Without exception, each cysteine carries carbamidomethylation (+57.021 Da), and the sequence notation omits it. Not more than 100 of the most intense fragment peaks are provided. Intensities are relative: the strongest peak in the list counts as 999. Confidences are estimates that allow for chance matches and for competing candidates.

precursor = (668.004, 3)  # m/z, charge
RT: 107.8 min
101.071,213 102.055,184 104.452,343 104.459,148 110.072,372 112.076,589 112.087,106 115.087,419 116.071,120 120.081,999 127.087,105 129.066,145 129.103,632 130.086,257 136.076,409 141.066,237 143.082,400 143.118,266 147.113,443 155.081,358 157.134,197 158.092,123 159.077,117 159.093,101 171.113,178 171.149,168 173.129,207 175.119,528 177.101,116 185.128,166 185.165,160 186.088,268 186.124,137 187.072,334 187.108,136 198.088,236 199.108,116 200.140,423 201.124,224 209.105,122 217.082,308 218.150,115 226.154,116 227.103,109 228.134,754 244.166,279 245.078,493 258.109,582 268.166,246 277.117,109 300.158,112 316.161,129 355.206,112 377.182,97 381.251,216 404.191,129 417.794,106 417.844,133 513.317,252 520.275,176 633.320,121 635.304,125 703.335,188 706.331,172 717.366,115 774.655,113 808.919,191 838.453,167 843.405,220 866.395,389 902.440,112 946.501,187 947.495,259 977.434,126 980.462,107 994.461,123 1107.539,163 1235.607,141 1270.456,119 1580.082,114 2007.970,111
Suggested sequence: AADEPGILAAHLHADGSQTK
Probability: 90%
Other possibilities: none
Elemental formula: C85H136N26O30 | Monoisotopic mass: 2000.9916 Da | Backbone bonds with an ion: 8 of 19 | Protein match: Beta-ketoacyl-[acyl-carrier-protein] synthase III (fabH, Q7WD20) | Residues: 179-198 | Precursor neutral mass: 2000.990 Da | Order not fixed by the main ion series: E4-L8, A9-L12, G16-T19
Fragment annotation: 101.071 -> imm Q; 102.055 -> imm E; 110.072 -> imm H; 115.087 -> a2; 116.071 -> y2-NH3++; 129.103 -> y1-H2O; 130.086 -> y1-NH3; 143.082 -> b2; 147.113 -> y1; 258.109 -> b3; 520.275 -> y5; 635.304 -> y6; 706.331 -> y7; 843.405 -> y8; 1235.607 -> y12

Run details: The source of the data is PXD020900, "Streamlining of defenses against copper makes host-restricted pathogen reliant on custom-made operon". Source organism: Bordetella bronchiseptica. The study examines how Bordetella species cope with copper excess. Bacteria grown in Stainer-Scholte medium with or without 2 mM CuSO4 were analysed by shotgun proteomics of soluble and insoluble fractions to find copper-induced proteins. Recorded for this sample: material: cells; medium: Stainer-Scholte medium. Proteins were proteolysed with trypsin. MS instrument: Q Exactive.